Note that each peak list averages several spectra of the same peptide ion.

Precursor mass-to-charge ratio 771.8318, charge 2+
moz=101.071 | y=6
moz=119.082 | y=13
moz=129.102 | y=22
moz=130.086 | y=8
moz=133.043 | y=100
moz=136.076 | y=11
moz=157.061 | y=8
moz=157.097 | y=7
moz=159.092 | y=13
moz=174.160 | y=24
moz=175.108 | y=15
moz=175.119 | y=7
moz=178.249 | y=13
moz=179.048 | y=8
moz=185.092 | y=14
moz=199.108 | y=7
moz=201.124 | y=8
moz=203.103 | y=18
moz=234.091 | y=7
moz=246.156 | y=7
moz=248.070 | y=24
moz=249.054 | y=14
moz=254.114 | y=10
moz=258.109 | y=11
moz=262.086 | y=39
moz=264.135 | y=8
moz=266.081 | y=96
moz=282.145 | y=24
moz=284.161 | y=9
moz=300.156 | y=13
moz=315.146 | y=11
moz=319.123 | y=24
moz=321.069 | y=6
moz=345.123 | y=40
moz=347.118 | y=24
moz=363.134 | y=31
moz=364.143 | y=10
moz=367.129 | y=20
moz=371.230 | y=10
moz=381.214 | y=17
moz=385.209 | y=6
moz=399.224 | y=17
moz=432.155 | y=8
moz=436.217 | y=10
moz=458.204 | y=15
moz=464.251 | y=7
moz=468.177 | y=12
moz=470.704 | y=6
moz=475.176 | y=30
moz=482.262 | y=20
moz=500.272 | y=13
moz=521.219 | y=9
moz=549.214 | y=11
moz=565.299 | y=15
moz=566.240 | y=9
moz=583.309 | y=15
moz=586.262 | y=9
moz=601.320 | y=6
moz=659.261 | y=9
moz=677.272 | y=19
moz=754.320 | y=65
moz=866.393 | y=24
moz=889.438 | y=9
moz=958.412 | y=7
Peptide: TTC(+57.02)WQPTTVTTC(+57.02)S
Confidence in the match: 99%
Competing matches: none
Mods: carbamidomethylation on C3 and carbamidomethylation on C12 | Cleavages seen: 7 of 12 | Organism: Homo sapiens | Residues whose order the peaks leave open: P6-V9, C12-S13
Ions assigned:
moz=101.071 | y=6 | id=immonium Q
moz=119.082 | y=13 | id=unknown
moz=129.102 | y=22 | id=unknown
moz=130.086 | y=8 | id=unknown
moz=133.043 | y=100 | id=immonium C(cam)
moz=136.076 | y=11 | id=unknown
moz=157.061 | y=8 | id=unknown
moz=157.097 | y=7 | id=unknown
moz=159.092 | y=13 | id=immonium W
moz=174.160 | y=24 | id=unknown
moz=175.108 | y=15 | id=a2
moz=175.119 | y=7 | id=unknown
moz=178.249 | y=13 | id=unknown
moz=179.048 | y=8 | id=unknown
moz=185.092 | y=14 | id=b2-H2O
moz=199.108 | y=7 | id=unknown
moz=201.124 | y=8 | id=unknown
moz=203.103 | y=18 | id=b2
moz=234.091 | y=7 | id=unknown
moz=246.156 | y=7 | id=unknown
moz=248.070 | y=24 | id=y2-H2O
moz=249.054 | y=14 | id=unknown
moz=254.114 | y=10 | id=unknown
moz=258.109 | y=11 | id=unknown
moz=262.086 | y=39 | id=unknown
moz=264.135 | y=8 | id=unknown
moz=266.081 | y=96 | id=y2
moz=282.145 | y=24 | id=internal PTT-H2O
moz=284.161 | y=9 | id=unknown
moz=300.156 | y=13 | id=internal PTT
moz=315.146 | y=11 | id=unknown
moz=319.123 | y=24 | id=unknown
moz=321.069 | y=6 | id=unknown
moz=345.123 | y=40 | id=b3-H2O
moz=347.118 | y=24 | id=unknown
moz=363.134 | y=31 | id=b3
moz=364.143 | y=10 | id=b3 isotope
moz=367.129 | y=20 | id=y3
moz=371.230 | y=10 | id=unknown
moz=381.214 | y=17 | id=unknown
moz=385.209 | y=6 | id=unknown
moz=399.224 | y=17 | id=internal PTTV
moz=432.155 | y=8 | id=unknown
moz=436.217 | y=10 | id=unknown
moz=458.204 | y=15 | id=unknown
moz=464.251 | y=7 | id=unknown
moz=468.177 | y=12 | id=y4
moz=470.704 | y=6 | id=unknown
moz=475.176 | y=30 | id=internal C(+57.02)WQ
moz=482.262 | y=20 | id=unknown
moz=500.272 | y=13 | id=internal PTTVT
moz=521.219 | y=9 | id=a4
moz=549.214 | y=11 | id=b4
moz=565.299 | y=15 | id=unknown
moz=566.240 | y=9 | id=unknown
moz=583.309 | y=15 | id=unknown
moz=586.262 | y=9 | id=unknown
moz=601.320 | y=6 | id=internal PTTVTT
moz=659.261 | y=9 | id=b5-H2O
moz=677.272 | y=19 | id=b5
moz=754.320 | y=65 | id=unknown
moz=866.393 | y=24 | id=y8
moz=889.438 | y=9 | id=unknown
moz=958.412 | y=7 | id=b8-H2O

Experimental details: Species of origin: Homo sapiens. Frag. method: HCD.